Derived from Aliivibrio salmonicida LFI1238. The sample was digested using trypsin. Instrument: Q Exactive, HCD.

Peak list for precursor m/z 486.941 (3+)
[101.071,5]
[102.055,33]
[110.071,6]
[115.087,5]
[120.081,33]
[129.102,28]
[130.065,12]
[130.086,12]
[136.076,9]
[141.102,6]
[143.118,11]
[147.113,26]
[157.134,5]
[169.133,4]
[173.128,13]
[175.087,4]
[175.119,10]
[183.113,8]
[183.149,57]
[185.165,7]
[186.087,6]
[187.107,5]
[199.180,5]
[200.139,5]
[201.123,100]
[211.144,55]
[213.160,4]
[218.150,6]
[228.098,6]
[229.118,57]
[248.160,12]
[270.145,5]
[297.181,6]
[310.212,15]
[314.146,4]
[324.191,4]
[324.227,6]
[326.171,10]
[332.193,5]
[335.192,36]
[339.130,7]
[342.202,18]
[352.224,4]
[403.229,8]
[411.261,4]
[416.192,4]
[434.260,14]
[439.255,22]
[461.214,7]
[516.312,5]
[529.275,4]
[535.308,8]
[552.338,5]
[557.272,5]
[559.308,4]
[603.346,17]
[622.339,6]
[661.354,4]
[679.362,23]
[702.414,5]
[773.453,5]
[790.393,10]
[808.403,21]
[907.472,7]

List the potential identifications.
1. DLLPLVEGSTVSTK	0.99

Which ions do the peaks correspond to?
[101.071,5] [none]
[102.055,33] [imm(E)]
[110.071,6] [none]
[115.087,5] [none]
[120.081,33] [none]
[129.102,28] [y1-H2O]
[130.065,12] [none]
[130.086,12] [y1-NH3]
[136.076,9] [none]
[141.102,6] [none]
[143.118,11] [none]
[147.113,26] [y1]
[157.134,5] [none]
[169.133,4] [none]
[173.128,13] [none]
[175.087,4] [none]
[175.119,10] [none]
[183.113,8] [none]
[183.149,57] [int. LP-CO]
[185.165,7] [int. LV-CO]
[186.087,6] [none]
[187.107,5] [int. VS]
[199.180,5] [none]
[200.139,5] [none]
[201.123,100] [a2]
[211.144,55] [int. LP]
[213.160,4] [int. LV]
[218.150,6] [none]
[228.098,6] [none]
[229.118,57] [b2]
[248.160,12] [y2]
[270.145,5] [none]
[297.181,6] [none]
[310.212,15] [int. PLV]
[314.146,4] [none]
[324.191,4] [b3-H2O]
[324.227,6] [int. LLP]
[326.171,10] [none]
[332.193,5] [none]
[335.192,36] [y3]
[339.130,7] [none]
[342.202,18] [b3]
[352.224,4] [none]
[403.229,8] [none]
[411.261,4] [a4]
[416.192,4] [none]
[434.260,14] [y4]
[439.255,22] [b4]
[461.214,7] [none]
[516.312,5] [none]
[529.275,4] [none]
[535.308,8] [y5]
[552.338,5] [b5]
[557.272,5] [none]
[559.308,4] [y11²⁺]
[603.346,17] [none]
[622.339,6] [y6]
[661.354,4] [y7-H2O]
[679.362,23] [y7]
[702.414,5] [none]
[773.453,5] [none]
[790.393,10] [y8-H2O]
[808.403,21] [y8]
[907.472,7] [y9]

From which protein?
ATP-dependent protease ATPase subunit HslU (hslU, B6EML9), residues 281 to 294.

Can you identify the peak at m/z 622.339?
The ion at m/z 622.339 is y6, corresponding to the last 6 residues (STVSTK), charge 1+.

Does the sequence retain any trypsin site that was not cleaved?
It has none.

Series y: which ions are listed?
y1, y2, y3, y4, y5, y6, y7, y8, y9 and y11.